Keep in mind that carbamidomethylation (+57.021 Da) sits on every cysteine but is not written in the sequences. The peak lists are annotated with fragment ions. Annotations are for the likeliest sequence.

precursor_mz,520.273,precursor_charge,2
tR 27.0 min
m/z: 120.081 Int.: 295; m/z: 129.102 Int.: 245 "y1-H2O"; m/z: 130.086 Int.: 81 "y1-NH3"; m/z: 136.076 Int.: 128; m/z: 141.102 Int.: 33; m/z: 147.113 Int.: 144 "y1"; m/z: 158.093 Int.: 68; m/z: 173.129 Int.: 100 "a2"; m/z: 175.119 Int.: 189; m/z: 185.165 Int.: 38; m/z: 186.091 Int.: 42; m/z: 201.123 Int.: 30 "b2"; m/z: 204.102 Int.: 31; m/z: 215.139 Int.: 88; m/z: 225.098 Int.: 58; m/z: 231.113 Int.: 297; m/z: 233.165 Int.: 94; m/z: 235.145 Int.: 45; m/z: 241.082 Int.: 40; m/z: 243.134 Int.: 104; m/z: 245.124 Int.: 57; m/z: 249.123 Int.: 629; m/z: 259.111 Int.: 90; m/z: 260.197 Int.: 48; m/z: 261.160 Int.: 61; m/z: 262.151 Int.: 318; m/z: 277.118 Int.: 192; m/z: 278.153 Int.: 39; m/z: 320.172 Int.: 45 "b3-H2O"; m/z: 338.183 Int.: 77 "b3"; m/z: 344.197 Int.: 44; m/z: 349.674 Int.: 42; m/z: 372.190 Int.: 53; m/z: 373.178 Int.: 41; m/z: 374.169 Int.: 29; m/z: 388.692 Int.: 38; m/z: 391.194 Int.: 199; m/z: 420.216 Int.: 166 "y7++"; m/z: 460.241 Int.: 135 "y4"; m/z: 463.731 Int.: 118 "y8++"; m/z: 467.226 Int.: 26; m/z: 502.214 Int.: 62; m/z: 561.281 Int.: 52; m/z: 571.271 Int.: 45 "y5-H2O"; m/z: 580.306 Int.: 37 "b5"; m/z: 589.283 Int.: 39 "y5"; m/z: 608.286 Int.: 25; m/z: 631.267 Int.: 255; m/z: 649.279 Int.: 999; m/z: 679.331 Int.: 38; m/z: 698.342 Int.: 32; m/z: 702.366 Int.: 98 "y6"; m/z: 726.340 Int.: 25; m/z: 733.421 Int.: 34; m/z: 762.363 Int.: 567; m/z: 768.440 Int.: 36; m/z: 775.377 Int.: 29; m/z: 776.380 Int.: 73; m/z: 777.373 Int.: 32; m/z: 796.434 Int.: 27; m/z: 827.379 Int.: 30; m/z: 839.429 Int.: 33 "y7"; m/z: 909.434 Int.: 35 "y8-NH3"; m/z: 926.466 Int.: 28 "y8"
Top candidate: ISHLEPTDK - 99%
Modified residues: none | Calculated monoisotopic mass: 1038.5346 Da | Share of listed intensity explained: 20% | Bond coverage: 6 of 8 | Precursor neutral mass: 1038.531 Da | Order not shown by the fragments: P6-D8

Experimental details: Sample conditions: organism: Metallosphaera javensis; material: whole cells; treatment: none (host monoculture). Peptides were generated by digestion with trypsin. Instrument: Orbitrap Exploris 480 (fragmentation by HCD).